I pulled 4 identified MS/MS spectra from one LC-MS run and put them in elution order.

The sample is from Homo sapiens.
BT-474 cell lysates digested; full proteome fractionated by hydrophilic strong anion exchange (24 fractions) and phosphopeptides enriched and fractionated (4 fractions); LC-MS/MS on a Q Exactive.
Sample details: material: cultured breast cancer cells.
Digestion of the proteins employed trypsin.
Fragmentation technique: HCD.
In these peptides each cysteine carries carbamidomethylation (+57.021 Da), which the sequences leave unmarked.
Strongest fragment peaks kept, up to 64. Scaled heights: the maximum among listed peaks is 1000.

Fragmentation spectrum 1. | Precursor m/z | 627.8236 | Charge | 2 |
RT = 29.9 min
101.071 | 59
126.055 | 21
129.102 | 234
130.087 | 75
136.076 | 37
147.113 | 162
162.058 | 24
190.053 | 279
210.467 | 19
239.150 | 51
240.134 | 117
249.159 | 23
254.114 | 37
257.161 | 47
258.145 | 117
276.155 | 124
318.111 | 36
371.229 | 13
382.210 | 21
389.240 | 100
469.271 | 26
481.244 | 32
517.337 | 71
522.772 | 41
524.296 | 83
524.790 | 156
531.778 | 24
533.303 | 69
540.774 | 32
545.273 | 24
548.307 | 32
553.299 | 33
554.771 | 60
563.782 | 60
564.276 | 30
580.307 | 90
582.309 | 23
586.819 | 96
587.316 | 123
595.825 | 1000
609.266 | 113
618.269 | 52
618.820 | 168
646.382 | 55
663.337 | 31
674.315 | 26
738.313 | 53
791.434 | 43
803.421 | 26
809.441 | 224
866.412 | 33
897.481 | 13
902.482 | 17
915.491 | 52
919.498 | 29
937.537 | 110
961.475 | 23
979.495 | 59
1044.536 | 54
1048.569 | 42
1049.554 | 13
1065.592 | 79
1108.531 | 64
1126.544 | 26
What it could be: {"[Acetyl]-M[Oxidation]QKYEKLEK": "99%"}
Modifications: acetylation on the N-terminus and oxidation on M1
Matched intensity: 80%
Bonds covered: 8 of 8
Order not shown by the fragments: none
Explained peaks:
* 595.825 = prec-64(2+)
* 190.053 = b1
* 129.102 = y1-18
* 809.441 = y6
* 618.820 = prec-18(2+)
* 147.113 = y1
* 524.790 = y8-17(2+)
* 276.155 = y2
* 258.145 = y2-18
* 609.266 = b4
* 937.537 = y7
* 389.240 = y3
* 524.296 = y8-18(2+)
* 1065.592 = y8
* 130.087 = y1-17
* 517.337 = y4
* 533.303 = y8(2+)
* 1108.531 = b8
* 554.771 = b8(2+)
* 979.495 = b7
* 101.071 = imm Q
* 646.382 = y5
* 1044.536 = b8-64
* 738.313 = b5
* 915.491 = b7-64
* 257.161 = internal-QK
* 791.434 = y6-18
* 1048.569 = y8-17
* 254.114 = b2-64
* 136.076 = imm Y
* 318.111 = b2
* 866.412 = b6
* 481.244 = b7-18(2+)
* 674.315 = b5-64
* 469.271 = y7(2+)
* 545.273 = b4-64
* 162.058 = a1
* 961.475 = b7-18
* 382.210 = b3-64
* 371.229 = y3-18

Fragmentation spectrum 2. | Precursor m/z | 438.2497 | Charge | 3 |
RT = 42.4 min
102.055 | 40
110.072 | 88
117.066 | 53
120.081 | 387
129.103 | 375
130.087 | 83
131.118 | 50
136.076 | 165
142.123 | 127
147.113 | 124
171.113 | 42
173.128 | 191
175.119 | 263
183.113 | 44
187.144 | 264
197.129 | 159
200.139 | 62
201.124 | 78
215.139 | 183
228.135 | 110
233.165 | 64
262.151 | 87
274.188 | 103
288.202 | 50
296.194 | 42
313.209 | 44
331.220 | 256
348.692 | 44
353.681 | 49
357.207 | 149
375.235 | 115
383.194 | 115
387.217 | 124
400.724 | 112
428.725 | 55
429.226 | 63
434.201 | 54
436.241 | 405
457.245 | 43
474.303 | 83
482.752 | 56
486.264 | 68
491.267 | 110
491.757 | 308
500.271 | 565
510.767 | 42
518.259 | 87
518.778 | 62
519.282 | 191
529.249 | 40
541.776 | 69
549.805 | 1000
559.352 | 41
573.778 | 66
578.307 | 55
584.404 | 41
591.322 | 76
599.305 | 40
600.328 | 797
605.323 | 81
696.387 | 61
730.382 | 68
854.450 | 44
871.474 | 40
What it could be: {"ITVQASPGLDRR": "99%"}
Modifications: none
Matched intensity: 53%
Bonds covered: 7 of 11
Order not shown by the fragments: I1-T2, P7-D10
Explained peaks:
* 549.805 = y10(2+)
* 500.271 = y9(2+)
* 436.241 = y8(2+)
* 491.757 = y9-17(2+)
* 187.144 = a2
* 175.119 = y1
* 331.220 = y2
* 173.128 = internal-TV-28
* 215.139 = b2
* 197.129 = b2-18
* 357.207 = y6(2+)
* 383.194 = internal-PGLD
* 400.724 = y7(2+)
* 491.267 = y9-18(2+)
* 228.135 = internal-VQ
* 201.124 = internal-TV
* 591.322 = y11-18(2+)
* 200.139 = internal-VQ-28
* 348.692 = y6-17(2+)
* 313.209 = y2-18
* 183.113 = internal-TV-18
* 854.450 = y8-17
* 171.113 = internal-GL
* 296.194 = b3-18
* 871.474 = y8

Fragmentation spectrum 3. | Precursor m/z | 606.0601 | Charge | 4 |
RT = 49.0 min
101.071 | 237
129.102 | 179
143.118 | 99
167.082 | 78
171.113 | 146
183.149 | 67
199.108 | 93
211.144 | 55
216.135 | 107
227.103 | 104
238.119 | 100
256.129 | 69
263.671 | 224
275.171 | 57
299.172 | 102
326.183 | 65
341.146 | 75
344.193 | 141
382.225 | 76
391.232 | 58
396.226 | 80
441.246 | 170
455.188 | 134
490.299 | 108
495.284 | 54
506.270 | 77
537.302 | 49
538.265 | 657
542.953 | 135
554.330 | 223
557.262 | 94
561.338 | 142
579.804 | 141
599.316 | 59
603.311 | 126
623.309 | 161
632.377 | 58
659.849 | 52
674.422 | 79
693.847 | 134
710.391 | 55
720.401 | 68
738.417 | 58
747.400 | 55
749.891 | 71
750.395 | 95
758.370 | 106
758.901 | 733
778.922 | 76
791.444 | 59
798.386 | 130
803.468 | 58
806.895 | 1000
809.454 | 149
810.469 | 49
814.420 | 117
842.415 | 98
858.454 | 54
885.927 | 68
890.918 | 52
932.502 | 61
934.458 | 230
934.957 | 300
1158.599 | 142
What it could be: {"SKQPLPSAPENNPEEELASKQK": "99%"}
Modifications: none
Matched intensity: 68%
Bonds covered: 16 of 21
Order not shown by the fragments: S1-K2, P13-E14, S19-K20, Q21-K22
Explained peaks:
* 806.895 = y14(2+)
* 538.265 = y14(3+)
* 934.957 = y17(2+) iso1
* 101.071 = imm Q
* 934.458 = y17(2+)
* 554.330 = b5
* 129.102 = y1-18
* 441.246 = b4
* 623.309 = y17(3+)
* 809.454 = b8
* 1158.599 = y10
* 561.338 = y5
* 344.193 = b3
* 579.804 = y10(2+)
* 455.188 = internal-PENN
* 693.847 = y12(2+)
* 798.386 = y14-17(2+)
* 490.299 = y4
* 216.135 = b2
* 758.370 = y13(2+)
* 227.103 = internal-PE
* 238.119 = internal-PSA-18
* 842.415 = y15(2+)
* 199.108 = b2-17
* 396.226 = b8-18(2+)
* 674.422 = y6
* 341.146 = internal-PEN
* 256.129 = internal-PSA
* 720.401 = b7-18
* 885.927 = y16(2+)
* 183.149 = internal-PL-28
* 326.183 = b3-18
* 932.502 = y8
* 791.444 = b8-18
* 803.468 = y7
* 738.417 = b7
* 275.171 = y2
* 211.144 = internal-PL
* 537.302 = b5-17

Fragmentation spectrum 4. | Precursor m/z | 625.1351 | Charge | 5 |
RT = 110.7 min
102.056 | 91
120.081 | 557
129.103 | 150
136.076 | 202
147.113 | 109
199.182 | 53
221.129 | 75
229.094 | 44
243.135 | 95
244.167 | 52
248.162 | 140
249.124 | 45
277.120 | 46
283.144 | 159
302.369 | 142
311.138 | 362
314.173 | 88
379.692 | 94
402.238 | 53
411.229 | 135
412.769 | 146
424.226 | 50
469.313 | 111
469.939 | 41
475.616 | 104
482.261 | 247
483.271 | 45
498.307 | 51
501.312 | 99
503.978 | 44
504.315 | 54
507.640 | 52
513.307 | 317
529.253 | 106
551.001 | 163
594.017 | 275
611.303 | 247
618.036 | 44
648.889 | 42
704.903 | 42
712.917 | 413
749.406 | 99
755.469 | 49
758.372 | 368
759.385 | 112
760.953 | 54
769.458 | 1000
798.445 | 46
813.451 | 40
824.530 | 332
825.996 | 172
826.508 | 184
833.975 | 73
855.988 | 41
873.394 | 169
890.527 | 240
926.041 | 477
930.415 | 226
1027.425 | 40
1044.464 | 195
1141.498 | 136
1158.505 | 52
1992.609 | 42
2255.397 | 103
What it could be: {"ARKQEIIKVTEQLIEAINNGDFEAYTK": "99%"}
Modifications: none
Matched intensity: 70%
Bonds covered: 16 of 26
Order not shown by the fragments: A1-E11
Explained peaks:
* 769.458 = b13(2+)
* 120.081 = imm F
* 926.041 = b16(2+)
* 712.917 = b12(2+)
* 758.372 = y6
* 513.307 = b13(3+)
* 594.017 = b15(3+)
* 482.261 = y4
* 611.303 = y5
* 890.527 = b15(2+)
* 930.415 = y8
* 136.076 = imm Y
* 1044.464 = y9
* 825.996 = b14(2+)
* 873.394 = y7
* 551.001 = b14(3+)
* 129.103 = y1-18
* 248.162 = y2
* 1141.498 = y10-17
* 411.229 = y3
* 147.113 = y1
* 475.616 = b12(3+)
* 243.135 = internal-EI
* 379.692 = y6(2+)
* 102.056 = imm E
* 314.173 = internal-IEA
* 760.953 = b13-17(2+)
* 1158.505 = y10
* 277.120 = internal-FE
* 249.124 = internal-FE-28
* 229.094 = internal-NN
* 648.889 = b11(2+)
* 1027.425 = y9-17